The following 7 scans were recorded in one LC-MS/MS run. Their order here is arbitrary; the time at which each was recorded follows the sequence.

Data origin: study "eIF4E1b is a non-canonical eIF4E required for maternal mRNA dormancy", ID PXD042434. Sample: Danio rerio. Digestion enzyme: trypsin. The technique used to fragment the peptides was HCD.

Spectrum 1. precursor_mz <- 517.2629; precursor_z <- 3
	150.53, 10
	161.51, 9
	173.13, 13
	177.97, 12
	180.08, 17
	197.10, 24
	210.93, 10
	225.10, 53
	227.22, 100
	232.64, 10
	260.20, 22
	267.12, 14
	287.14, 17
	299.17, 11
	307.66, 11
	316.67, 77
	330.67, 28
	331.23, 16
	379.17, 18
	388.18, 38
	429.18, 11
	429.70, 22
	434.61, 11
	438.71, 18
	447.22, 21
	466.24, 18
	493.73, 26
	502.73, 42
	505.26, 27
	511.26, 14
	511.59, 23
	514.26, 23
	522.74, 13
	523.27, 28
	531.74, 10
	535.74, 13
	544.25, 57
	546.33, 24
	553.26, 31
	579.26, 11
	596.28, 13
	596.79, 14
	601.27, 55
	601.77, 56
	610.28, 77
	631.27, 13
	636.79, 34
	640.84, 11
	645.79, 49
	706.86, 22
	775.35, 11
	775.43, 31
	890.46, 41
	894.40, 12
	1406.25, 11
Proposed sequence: HSLQGHDTQTNAIK
Probability: 0.99
Fragment annotation: 260.20 is y2; 331.23 is y3; 546.33 is y5; 775.43 is y7; 890.46 is y8; 514.26 is y9(2+); 706.86 is y13(2+); 225.10 is b2; 466.24 is b4; 523.27 is b5; 330.67 is b6(2+); 775.35 is b7; 388.18 is b7(2+); 438.71 is b8(2+); 502.73 is b9(2+); 553.26 is b10(2+); 610.28 is b11(2+); 645.79 is b12(2+); 505.26 is b5-H2O; 379.17 is b7-H2O(2+); 429.70 is b8-H2O(2+); 493.73 is b9-H2O(2+); 544.25 is b10-H2O(2+); 601.27 is b11-H2O(2+); 601.77 is b11-NH3(2+); 636.79 is b12-H2O(2+); 197.10 is a2; 511.26 is prec-H2O(3+); 511.59 is prec-NH3(3+); 287.14 is int. TNA
RT: 15.2 min

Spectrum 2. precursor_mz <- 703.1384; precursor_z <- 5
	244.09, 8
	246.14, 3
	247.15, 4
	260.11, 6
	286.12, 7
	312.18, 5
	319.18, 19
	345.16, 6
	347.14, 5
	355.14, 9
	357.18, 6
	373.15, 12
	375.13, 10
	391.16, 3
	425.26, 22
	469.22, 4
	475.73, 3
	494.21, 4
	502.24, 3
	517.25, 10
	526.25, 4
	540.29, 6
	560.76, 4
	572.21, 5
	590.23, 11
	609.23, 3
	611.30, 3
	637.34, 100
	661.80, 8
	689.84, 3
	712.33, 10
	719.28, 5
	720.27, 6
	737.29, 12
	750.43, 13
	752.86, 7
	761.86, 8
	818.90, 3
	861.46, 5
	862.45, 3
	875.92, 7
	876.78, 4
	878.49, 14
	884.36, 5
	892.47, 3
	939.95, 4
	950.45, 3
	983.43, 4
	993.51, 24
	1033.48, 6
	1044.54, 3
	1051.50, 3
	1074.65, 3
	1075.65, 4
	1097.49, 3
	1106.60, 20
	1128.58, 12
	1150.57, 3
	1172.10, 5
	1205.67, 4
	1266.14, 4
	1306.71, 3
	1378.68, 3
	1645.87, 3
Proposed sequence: SQMQDFFPGMSPATGFHGGPQTVLDQIPDLHR
Probability: 0.99
Fragment annotation: 312.18 is y2; 425.26 is y3; 540.29 is y4; 637.34 is y5; 319.18 is y5(2+); 750.43 is y6; 878.49 is y7; 993.51 is y8; 1106.60 is y9; 1205.67 is y10; 1306.71 is y11; 1645.87 is y15; 1044.54 is y19(2+); 1128.58 is y21(2+); 1172.10 is y22(2+); 1266.14 is y24(2+); 876.78 is y25(3+); 347.14 is b3; 590.23 is b5; 737.29 is b6; 884.36 is b7; 861.46 is y7-NH3; 572.21 is b5-H2O; 719.28 is b6-H2O; 720.27 is b6-NH3; 244.09 is int. QD; 260.11 is int. QM; 286.12 is int. PGM; 357.18 is int. LDQ; 373.15 is int. PGMS; 375.13 is int. MQD; 391.16 is int. QDF; 611.30 is int. PATGFH
RT: 107.1 min

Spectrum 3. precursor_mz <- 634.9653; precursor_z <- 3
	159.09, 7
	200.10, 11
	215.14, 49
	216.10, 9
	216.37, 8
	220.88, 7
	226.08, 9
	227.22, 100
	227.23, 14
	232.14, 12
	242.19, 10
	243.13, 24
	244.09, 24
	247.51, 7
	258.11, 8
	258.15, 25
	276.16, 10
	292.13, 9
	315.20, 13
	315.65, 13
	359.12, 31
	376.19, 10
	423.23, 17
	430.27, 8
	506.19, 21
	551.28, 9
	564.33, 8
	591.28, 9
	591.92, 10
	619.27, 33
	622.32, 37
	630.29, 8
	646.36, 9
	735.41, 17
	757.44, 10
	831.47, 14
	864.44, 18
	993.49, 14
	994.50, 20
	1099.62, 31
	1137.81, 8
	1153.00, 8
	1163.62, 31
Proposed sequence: NEDFLYQEELAQFEK
Probability: 0.99
Fragment annotation: 276.16 is y2; 423.23 is y3; 551.28 is y4; 622.32 is y5; 735.41 is y6; 864.44 is y7; 993.49 is y8; 244.09 is b2; 359.12 is b3; 506.19 is b4; 619.27 is b5; 258.15 is y2-H2O; 226.08 is b2-H2O; 216.10 is a2; 591.28 is a5; 376.19 is int. DFL
RT: 103.4 min

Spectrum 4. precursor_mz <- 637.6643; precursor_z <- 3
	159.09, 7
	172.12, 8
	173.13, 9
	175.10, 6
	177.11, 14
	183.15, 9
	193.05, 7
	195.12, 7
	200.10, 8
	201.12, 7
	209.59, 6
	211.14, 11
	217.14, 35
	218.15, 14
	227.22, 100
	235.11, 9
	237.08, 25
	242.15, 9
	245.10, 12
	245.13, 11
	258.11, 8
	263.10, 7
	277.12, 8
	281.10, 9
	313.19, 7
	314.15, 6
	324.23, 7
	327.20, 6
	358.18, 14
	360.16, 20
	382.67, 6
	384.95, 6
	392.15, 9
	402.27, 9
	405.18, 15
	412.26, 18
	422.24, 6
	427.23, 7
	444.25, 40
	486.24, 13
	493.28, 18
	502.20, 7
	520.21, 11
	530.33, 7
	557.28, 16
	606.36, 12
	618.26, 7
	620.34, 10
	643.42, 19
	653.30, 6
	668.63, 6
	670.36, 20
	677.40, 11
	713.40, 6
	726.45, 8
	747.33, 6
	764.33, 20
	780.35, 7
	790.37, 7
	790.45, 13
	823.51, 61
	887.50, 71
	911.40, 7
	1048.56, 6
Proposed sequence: MLDFEQFLPM[Oxidation]LQAIAK
Probability: 0.99
Fragment annotation: 218.15 is y2; 402.27 is y4; 530.33 is y5; 643.42 is y6; 790.45 is y7; 887.50 is y8; 444.25 is y8(2+); 245.13 is b2; 360.16 is b3; 764.33 is b6; 911.40 is b7; 201.12 is y2-NH3; 726.45 is y7-CH4SO; 823.51 is y8-CH4SO; 412.26 is y8-CH4SO(2+); 618.26 is b5-H2O; 217.14 is a2; 313.19 is int. LQA; 358.18 is int. LPM[Oxidation]; 392.15 is int. DFE; 405.18 is int. FEQ; 486.24 is int. PM[Oxidation]LQ; 520.21 is int. DFEQ; 557.28 is int. PM[Oxidation]LQA; 670.36 is int. PM[Oxidation]LQAI
RT: 123.2 min

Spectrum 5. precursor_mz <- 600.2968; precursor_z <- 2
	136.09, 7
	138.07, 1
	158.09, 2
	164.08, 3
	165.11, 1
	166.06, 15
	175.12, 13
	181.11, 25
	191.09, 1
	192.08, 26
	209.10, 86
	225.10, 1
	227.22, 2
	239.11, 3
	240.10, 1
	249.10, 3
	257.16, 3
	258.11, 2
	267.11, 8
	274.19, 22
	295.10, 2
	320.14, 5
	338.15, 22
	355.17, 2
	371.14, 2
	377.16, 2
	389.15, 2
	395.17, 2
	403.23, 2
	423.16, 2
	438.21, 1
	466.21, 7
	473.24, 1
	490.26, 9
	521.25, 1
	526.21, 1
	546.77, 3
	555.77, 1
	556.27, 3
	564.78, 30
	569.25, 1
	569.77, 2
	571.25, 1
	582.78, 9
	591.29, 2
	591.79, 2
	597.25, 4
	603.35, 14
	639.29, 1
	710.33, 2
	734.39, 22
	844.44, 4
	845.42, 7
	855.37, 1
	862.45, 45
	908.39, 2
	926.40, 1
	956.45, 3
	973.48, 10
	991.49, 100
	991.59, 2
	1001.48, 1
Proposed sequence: AHEQMLSEVR
Probability: 0.99
Fragment annotation: 175.12 is y1; 274.19 is y2; 403.23 is y3; 490.26 is y4; 603.35 is y5; 734.39 is y6; 862.45 is y7; 991.49 is y8; 564.78 is y9(2+); 209.10 is b2; 338.15 is b3; 466.21 is b4; 597.25 is b5; 710.33 is b6; 926.40 is b8; 158.09 is y1-NH3; 257.16 is y2-NH3; 473.24 is y4-NH3; 844.44 is y7-H2O; 845.42 is y7-NH3; 973.48 is y8-H2O; 555.77 is y9-H2O(2+); 556.27 is y9-NH3(2+); 191.09 is b2-H2O; 320.14 is b3-H2O; 908.39 is b8-H2O; 181.11 is a2; 438.21 is a4; 569.25 is a5; 591.29 is prec-H2O(2+); 591.79 is prec-NH3(2+); 239.11 is int. HE-CO; 240.10 is int. EQ-H2O; 249.10 is int. HE-H2O; 258.11 is int. EQ; 267.11 is int. HE; 371.14 is int. EQM-H2O; 377.16 is int. HEQ-H2O; 389.15 is int. EQM; 395.17 is int. HEQ; 526.21 is int. HEQM
RT: 29.9 min

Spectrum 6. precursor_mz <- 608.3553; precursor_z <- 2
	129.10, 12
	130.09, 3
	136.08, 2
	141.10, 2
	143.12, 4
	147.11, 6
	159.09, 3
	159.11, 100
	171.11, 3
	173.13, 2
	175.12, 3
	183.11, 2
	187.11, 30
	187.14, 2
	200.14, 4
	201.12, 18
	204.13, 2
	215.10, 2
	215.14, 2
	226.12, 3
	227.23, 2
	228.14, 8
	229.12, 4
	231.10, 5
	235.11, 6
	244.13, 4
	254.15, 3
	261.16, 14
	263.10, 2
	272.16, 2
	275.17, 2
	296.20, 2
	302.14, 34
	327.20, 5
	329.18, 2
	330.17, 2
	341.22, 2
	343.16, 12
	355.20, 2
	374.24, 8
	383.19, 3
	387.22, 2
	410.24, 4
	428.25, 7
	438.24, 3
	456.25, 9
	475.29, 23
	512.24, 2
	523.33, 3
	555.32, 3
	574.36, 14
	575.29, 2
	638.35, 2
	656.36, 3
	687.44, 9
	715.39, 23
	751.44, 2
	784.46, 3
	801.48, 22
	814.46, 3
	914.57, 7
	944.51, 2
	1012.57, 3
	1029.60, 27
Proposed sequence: SVDINLVTLNK
Probability: 0.90
Fragment annotation: 147.11 is y1; 261.16 is y2; 374.24 is y3; 475.29 is y4; 574.36 is y5; 687.44 is y6; 801.48 is y7; 914.57 is y8; 1029.60 is y9; 187.11 is b2; 302.14 is b3; 129.10 is y1-H2O; 130.09 is y1-NH3; 244.13 is y2-NH3; 784.46 is y7-NH3; 1012.57 is y9-NH3; 512.24 is b5-NH3; 159.11 is a2; 173.13 is int. VT-CO; 183.11 is int. VT-H2O; 187.14 is int. TL-CO; 200.14 is int. IN-CO; 201.12 is int. VT; 215.10 is int. VD; 215.14 is int. TL; 228.14 is int. IN; 229.12 is int. DI; 327.20 is int. NLV; 329.18 is int. TLN; 341.22 is int. INL; 343.16 is int. DIN; 428.25 is int. NLVT; 456.25 is int. DINL
RT: 74.4 min

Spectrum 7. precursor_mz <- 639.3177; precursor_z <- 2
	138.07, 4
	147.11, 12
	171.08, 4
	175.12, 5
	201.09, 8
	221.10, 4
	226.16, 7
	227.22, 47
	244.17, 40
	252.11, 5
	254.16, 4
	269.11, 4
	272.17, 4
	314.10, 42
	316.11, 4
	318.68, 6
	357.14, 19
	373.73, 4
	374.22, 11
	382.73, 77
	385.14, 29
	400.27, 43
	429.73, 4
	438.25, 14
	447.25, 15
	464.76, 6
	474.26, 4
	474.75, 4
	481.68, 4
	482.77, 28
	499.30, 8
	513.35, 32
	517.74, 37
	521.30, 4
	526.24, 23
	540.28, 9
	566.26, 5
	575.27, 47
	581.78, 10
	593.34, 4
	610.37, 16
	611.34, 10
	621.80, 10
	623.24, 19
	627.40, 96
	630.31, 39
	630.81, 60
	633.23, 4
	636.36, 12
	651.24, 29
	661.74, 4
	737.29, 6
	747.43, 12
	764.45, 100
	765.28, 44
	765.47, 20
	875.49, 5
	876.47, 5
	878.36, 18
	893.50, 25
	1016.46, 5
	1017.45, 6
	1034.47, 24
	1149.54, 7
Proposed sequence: [Gln->pyro-Glu]-QSDAEHNIRPK
Probability: 0.99
Fragment annotation: 147.11 is y1; 244.17 is y2; 400.27 is y3; 513.35 is y4; 627.40 is y5; 764.45 is y6; 382.73 is y6(2+); 893.50 is y7; 447.25 is y7(2+); 482.77 is y8(2+); 540.28 is y9(2+); 314.10 is b3; 385.14 is b4; 651.24 is b6; 765.28 is b7; 878.36 is b8; 1034.47 is b9; 517.74 is b9(2+); 566.26 is b10(2+); 226.16 is y2-H2O; 610.37 is y5-NH3; 747.43 is y6-NH3; 374.22 is y6-NH3(2+); 875.49 is y7-H2O; 876.47 is y7-NH3; 438.25 is y7-H2O(2+); 633.23 is b6-H2O; 1016.46 is b9-H2O; 1017.45 is b9-NH3; 171.08 is a2; 357.14 is a4; 623.24 is a6; 737.29 is a7; 630.31 is prec-H2O(2+); 630.81 is prec-NH3(2+); 201.09 is int. AE; 252.11 is int. HN; 254.16 is int. RP; 316.11 is int. DAE; 521.30 is int. HNIR
RT: 19.3 min